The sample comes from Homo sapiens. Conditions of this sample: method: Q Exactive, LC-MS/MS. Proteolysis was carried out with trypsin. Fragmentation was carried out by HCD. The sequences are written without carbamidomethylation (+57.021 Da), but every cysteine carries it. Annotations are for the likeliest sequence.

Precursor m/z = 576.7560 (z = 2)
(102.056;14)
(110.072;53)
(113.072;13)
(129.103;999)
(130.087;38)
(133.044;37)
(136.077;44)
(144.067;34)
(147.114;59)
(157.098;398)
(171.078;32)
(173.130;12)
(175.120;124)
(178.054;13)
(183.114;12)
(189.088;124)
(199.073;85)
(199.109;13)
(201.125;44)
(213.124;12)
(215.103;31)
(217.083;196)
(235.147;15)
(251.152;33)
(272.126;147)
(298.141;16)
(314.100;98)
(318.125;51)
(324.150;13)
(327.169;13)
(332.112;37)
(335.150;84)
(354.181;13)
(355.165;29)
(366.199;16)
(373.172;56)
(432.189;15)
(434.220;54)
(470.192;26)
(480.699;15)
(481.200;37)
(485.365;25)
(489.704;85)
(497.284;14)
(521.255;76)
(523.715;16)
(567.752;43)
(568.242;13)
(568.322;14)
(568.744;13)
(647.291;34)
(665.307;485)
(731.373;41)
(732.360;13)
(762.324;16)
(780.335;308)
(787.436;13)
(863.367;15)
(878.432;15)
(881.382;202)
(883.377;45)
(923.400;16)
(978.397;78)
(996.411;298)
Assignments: [(129.103, "a2"), (133.044, "imm. C(cam)"), (157.098, "b2"), (175.120, "y1"), (189.088, "int. N[Deamidated]T-CO"), (199.073, "int. N[Deamidated]T-H2O"), (215.103, "int. VN[Deamidated]"), (217.083, "int. N[Deamidated]T"), (272.126, "b3"), (314.100, "int. N[Deamidated]TD-H2O"), (318.125, "y2-NH3"), (324.150, "y6-H2O 2+"), (332.112, "int. N[Deamidated]TD"), (335.150, "y2"), (355.165, "b4-H2O"), (373.172, "b4"), (432.189, "y8-H2O 2+"), (434.220, "y3"), (470.192, "b5-H2O"), (489.704, "y9-H2O 2+"), (521.255, "y4"), (567.752, "precursor-H2O 2+"), (568.242, "precursor-NH3 2+"), (568.744, "precursor-NH3 2+ 13C"), (647.291, "y6-H2O"), (665.307, "y6"), (762.324, "y7-H2O"), (780.335, "y7"), (863.367, "y8-H2O"), (881.382, "y8"), (978.397, "b10"), (996.411, "y9")]
Rank 1: GVN[Deamidated]TDSGSVCR
Confidence: almost certain, 99%
Protein match: Xaa-Pro dipeptidase (PEPD, P12955)
Position in protein: 149-159
Taxon: Homo sapiens